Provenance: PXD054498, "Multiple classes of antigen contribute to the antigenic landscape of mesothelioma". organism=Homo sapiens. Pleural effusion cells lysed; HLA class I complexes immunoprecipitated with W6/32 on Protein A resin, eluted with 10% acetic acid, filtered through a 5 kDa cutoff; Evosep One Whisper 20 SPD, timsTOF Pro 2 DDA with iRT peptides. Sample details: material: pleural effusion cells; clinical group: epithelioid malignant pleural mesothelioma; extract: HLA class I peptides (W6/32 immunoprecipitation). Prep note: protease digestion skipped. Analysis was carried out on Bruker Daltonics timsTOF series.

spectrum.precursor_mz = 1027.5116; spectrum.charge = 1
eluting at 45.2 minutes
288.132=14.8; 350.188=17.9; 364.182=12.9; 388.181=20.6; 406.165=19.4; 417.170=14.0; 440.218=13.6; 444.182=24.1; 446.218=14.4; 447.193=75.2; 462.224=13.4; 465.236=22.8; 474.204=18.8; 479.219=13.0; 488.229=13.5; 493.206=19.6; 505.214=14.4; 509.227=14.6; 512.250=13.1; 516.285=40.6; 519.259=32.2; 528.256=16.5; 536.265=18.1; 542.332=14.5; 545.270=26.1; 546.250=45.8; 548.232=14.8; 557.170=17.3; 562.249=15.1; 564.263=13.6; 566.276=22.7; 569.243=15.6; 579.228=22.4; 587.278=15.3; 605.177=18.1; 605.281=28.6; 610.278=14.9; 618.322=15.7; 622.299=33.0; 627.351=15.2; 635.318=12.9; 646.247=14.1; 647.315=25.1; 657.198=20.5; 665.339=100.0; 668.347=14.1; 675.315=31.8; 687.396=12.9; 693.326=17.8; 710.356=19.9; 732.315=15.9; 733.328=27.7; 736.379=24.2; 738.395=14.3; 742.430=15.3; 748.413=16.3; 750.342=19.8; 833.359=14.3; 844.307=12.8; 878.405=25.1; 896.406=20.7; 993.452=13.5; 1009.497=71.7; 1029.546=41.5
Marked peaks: y4 = 465.236, y5 = 566.276, y7 = 736.379, b4 = 462.224, b6 = 710.356, b8 = 896.406, y6-H2O = 605.281, b5-H2O = 545.270, b5-NH3 = 546.250, b6-NH3 = 693.326, b7-NH3 = 750.342, b8-H2O = 878.405, precursor-H2O = 1009.497
Leading candidate: QYLGTFGEL 99%
Molecular formula: C48H70N10O15
Error: +2.1 ppm
Precursor neutral mass: 1026.504 Da
Residues the ladder does not order: Q1-Y2, L3-G4, G7-E8